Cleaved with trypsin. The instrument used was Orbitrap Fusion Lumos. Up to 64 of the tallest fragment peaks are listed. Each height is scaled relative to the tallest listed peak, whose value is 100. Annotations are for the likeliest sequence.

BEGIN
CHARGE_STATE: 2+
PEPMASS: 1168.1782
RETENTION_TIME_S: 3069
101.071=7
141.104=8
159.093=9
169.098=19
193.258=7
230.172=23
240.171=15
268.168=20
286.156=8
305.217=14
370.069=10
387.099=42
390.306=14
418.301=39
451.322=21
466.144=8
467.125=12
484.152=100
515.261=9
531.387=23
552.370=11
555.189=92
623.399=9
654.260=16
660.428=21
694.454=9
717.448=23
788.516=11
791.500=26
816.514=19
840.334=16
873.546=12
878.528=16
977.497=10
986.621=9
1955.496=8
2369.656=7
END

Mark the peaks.
intact tag at 305.22 | a1 at 390.31 | b1 at 418.30 | y1 at 451.32 | b2 at 531.39 | y2 at 552.37 | y3 at 623.40 | b3 at 660.43 | y4 at 694.45 | b4 at 717.45 | y5 at 791.50 | b5 at 816.51 | b6 at 873.55 | y6 at 878.53 | b7 at 986.62

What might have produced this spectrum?
(tmtpro)-LLEGVGLENLDSPAATK(tmtpro) (prob. 99%)

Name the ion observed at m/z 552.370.
The peak at m/z 552.370 is y2: the last 2 residues (TK), charge 1+.

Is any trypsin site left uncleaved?
None were missed.

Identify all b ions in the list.
b1, b2, b3, b4, b5, b6 and b7.

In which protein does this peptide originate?
DnaJ heat shock protein family (Hsp40) member C13 (Dnajc13, D4AFX7), residues 2145 to 2161.